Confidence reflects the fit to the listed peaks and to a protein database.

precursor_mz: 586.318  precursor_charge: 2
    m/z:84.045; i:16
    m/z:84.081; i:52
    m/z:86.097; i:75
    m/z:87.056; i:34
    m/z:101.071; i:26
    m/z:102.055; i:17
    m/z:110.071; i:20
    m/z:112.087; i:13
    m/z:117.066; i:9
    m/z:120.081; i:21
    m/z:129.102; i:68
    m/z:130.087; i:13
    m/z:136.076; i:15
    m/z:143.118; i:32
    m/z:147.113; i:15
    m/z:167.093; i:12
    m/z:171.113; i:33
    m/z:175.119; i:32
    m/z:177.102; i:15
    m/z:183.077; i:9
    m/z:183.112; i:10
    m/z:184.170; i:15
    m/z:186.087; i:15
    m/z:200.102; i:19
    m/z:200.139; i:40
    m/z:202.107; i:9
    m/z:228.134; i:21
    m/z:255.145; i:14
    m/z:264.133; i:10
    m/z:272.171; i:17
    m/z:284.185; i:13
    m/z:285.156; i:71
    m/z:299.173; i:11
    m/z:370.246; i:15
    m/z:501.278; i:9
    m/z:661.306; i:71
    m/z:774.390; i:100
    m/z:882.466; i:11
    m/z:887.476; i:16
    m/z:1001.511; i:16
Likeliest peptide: VANIIC(cam)TQPR
Conf.: 0.99
Calculated monoisotopic mass: 1170.6179 Da; Bonds covered: 7 of 9; Protein match: Putative ATP-dependent RNA helicase DHX57 (Dhx57, Q6P5D3); Neutral mass: 1170.621 Da
Explained peaks:
84.045: imm(Q-NH3)
86.097: imm(L/I)
87.056: imm(N)
101.071: imm(Q)
112.087: imm(R-NH3)
143.118: a2
171.113: b2
175.119: y1
186.087: int AN
200.139: int NI-CO
228.134: int NI
255.145: y2-NH3
272.171: y2
285.156: b3
299.173: int ANI
501.278: y4
661.306: y5
774.390: y6
887.476: y7
1001.511: y8

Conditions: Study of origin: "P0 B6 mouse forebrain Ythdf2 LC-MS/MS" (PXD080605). The sample analysed here came from Mus musculus. Sample details: strain: C57BL/6; material: forebrain; time: postnatal day 0; genotype: Mettl14 conditional knockout (Nestin-Cre); treatment: Ythdf2 antibody pull-down; extract: co-immunoprecipitation, in-gel digest. Proteins were subjected to digestion with trypsin. MS2 spectra: HCD, acquired on Q Exactive Plus.